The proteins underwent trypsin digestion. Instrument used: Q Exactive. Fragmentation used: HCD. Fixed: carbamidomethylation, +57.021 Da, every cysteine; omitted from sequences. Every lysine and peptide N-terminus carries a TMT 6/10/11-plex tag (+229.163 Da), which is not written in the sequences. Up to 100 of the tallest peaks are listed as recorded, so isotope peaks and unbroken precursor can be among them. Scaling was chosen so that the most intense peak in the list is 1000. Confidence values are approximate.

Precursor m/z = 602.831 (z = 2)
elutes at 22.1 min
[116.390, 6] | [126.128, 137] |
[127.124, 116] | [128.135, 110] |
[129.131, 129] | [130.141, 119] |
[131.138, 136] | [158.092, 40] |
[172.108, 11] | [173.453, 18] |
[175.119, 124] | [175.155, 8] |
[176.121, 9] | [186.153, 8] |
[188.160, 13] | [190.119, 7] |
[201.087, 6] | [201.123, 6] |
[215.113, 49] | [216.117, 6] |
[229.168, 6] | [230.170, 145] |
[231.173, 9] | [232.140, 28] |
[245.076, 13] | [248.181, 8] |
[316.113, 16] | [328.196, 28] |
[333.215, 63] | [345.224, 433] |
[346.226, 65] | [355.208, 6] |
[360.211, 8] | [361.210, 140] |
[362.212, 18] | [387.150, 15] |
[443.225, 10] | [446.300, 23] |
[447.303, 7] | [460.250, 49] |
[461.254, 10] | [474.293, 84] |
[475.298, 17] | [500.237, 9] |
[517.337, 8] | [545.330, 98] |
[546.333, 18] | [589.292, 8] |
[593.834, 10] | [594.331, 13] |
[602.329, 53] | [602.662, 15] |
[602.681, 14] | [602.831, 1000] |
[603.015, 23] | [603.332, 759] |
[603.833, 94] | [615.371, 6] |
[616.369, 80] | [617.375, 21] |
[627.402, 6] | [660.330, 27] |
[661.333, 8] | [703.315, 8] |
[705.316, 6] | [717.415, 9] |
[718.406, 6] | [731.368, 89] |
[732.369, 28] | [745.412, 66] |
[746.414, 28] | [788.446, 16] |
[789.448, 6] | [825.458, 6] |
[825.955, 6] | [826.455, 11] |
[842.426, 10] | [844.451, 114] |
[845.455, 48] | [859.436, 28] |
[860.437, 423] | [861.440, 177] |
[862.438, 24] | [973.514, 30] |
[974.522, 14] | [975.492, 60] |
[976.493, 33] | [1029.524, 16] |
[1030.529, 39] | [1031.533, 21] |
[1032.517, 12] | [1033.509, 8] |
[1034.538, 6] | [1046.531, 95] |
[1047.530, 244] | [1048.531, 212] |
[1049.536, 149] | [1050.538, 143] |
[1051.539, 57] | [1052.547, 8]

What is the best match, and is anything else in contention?
MIAAEDIGR
Confidence: very high

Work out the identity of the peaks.
602.831 p²⁺ | 603.332 p²⁺ M+1 | 345.224 y3 | 860.437 b6 | 861.440 b6 M+1 | 230.170 cleaved tag | 361.210 b1 | 126.128 reporter | 131.138 reporter | 129.131 reporter | 175.119 y1 | 130.141 reporter | 127.124 reporter | 844.451 y8 | 128.135 reporter | 545.330 b3 | 603.833 p²⁺ M+2 | 731.368 y7 | 474.293 b2 | 616.369 b4 | 745.412 b5 | 346.226 y3 M+1 | 333.215 a1 | 460.250 y4 | 215.113 y2-NH3 | 845.455 y8 M+1 | 158.092 y1-NH3 | 973.514 b7 | 732.369 y7 M+1 | 746.414 b5 M+1 | 232.140 y2 | 328.196 y3-NH3 | 660.330 y6 | 862.438 b6 M+2 | 446.300 a2 | 617.375 b4 M+1 | 546.333 b3 M+1 | 362.212 b1 M+1 | 475.298 b2 M+1 | 316.113 int(AED) | 387.150 int(AAED) | 974.522 b7 M+1 | 245.076 int(ED) | 842.426 b6-H2O | 443.225 y4-NH3 | 461.254 y4 M+1 | 176.121 y1 M+1 | 231.173 cleaved tag M+1 | 717.415 a5 | 661.333 y6 M+1 | 517.337 a3 | 589.292 y5 | 447.303 a2 M+1 | 216.117 y2-NH3 M+1 | 201.087 int(AE)

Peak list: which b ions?
b1, b2, b3, b4, b5, b6 and b7.

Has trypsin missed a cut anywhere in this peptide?
No missed cleavages.